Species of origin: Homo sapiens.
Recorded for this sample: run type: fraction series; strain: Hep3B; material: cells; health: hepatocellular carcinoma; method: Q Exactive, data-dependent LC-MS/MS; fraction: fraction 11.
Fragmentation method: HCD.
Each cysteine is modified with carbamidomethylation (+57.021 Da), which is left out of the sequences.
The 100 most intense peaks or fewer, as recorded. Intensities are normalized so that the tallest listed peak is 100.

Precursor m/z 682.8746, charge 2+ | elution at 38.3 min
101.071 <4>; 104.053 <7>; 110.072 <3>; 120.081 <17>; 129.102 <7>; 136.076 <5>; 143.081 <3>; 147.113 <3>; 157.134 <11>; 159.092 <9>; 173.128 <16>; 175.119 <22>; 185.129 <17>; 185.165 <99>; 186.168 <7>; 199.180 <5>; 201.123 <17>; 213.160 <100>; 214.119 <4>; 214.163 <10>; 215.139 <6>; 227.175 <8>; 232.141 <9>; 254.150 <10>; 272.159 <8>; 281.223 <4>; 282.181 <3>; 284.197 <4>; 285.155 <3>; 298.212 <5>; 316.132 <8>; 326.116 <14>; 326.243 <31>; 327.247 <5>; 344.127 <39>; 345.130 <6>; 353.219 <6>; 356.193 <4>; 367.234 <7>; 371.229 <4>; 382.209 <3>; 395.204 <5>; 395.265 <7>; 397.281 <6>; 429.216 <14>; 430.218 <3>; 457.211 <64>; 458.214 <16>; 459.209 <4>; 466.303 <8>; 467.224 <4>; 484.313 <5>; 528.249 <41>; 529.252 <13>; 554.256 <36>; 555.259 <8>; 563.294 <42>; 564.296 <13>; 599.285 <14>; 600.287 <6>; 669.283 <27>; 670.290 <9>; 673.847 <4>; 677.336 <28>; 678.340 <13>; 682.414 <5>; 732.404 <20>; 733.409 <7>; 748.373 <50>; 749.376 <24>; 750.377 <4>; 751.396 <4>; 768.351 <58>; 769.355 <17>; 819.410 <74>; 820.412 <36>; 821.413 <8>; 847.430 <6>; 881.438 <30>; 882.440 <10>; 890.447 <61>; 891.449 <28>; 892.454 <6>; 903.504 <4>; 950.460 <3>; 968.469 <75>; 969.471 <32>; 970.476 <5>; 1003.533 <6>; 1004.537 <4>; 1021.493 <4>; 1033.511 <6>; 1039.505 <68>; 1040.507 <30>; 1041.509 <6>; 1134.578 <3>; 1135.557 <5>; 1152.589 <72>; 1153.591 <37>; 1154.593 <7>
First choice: VILASIVDSYER
Reliability: high, 99%
Elemental formula: C61H101N15O20 | Error: -0.1 ppm | Matched intensity: 54% | Species: Homo sapiens
Annotated peaks: 213.160 (b2), 185.165 (a2), 968.469 (y8), 1152.589 (y10), 1039.505 (y9), 768.351 (y6), 1153.591 (y10 13C), 554.256 (y4), 969.471 (y8 13C), 326.243 (b3), 881.438 (y7), 1040.507 (y9 13C), 669.283 (y5), 175.119 (y1), 201.123 (internal SI), 769.355 (y6 13C), 185.129 (internal LA), 173.128 (internal SI-CO), 157.134 (internal LA-CO), 214.163 (b2 13C), 254.150 (internal LAS-H2O), 882.440 (y7 13C), 670.290 (y5 13C), 272.159 (internal LAS), 227.175 (internal IL), 466.303 (b5-H2O), 555.259 (y4 13C), 186.168 (a2 13C), 1154.593 (y10 13C2), 1041.509 (y9 13C2), 397.281 (b4), 136.076 (imm Y), 199.180 (internal IL-CO), 1135.557 (y10-NH3), 327.247 (b3 13C), 970.476 (y8 13C2), 298.212 (internal ILA), 484.313 (b5), 1021.493 (y9-H2O), 371.229 (internal ASIV), 467.224 (y3), 1134.578 (y10-H2O), 950.460 (y8-H2O)